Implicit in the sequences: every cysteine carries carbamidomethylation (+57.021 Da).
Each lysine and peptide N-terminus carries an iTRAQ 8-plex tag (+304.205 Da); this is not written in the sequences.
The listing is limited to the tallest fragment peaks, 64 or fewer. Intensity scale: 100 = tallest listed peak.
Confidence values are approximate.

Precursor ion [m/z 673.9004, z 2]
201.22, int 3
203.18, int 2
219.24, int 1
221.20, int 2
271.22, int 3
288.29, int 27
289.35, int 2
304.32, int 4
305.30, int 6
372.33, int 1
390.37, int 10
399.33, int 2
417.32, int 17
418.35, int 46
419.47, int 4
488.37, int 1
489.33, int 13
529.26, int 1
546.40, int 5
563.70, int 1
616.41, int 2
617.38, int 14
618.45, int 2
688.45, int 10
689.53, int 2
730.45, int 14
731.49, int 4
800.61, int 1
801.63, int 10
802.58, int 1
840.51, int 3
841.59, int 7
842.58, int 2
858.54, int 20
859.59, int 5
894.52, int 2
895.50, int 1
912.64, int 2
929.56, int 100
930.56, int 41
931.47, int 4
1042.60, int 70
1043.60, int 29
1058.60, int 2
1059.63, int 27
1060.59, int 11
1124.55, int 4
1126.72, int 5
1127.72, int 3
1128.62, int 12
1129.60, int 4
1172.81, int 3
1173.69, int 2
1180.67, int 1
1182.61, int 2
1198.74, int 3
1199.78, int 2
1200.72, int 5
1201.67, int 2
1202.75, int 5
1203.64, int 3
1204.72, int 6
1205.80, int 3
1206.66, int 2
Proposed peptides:
  IAQALEELR (0.99)
Formula: C52[13C]7H103N16[15N]O18
Calculated mass: 1345.7872 Da
Precursor mass error: -0.7 ppm
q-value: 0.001
Source protein: Lamin B2 (Lmnb2, D3ZLC1)
Measured neutral mass: 1345.786 Da
Stretches of unproven order: none
Peak identities:
* 271.22 = y2-NH3
* 288.29 = y2
* 390.37 = a1
* 399.33 = y3-H2O
* 417.32 = y3
* 418.35 = b1
* 419.47 = b1 M+1
* 489.33 = b2
* 546.40 = y4
* 617.38 = b3
* 618.45 = b3 M+1
* 688.45 = b4
* 689.53 = b4 M+1
* 730.45 = y6
* 731.49 = y6 M+1
* 801.63 = b5
* 802.58 = b5 M+1
* 840.51 = y7-H2O
* 841.59 = y7-NH3
* 842.58 = y7-NH3 M+1
* 858.54 = y7
* 859.59 = y7 M+1
* 912.64 = b6-H2O
* 929.56 = y8
* 1042.60 = b7-NH3
* 1043.60 = b7-NH3 M+1
* 1059.63 = b7
* 1060.59 = b7 M+1
* 1172.81 = b8
* 1173.69 = b8 M+1

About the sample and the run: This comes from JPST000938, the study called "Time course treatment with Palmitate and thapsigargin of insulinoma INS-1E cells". The sample analysed here came from Rattus rattus. Sample conditions: material: INS-1E insulinoma cells; strain: INS-1E. Protease used: trypsin. Recorded with CID fragmentation (instrument: LTQ Orbitrap Velos). Expect fragment mass errors of up to 0.5 m/z.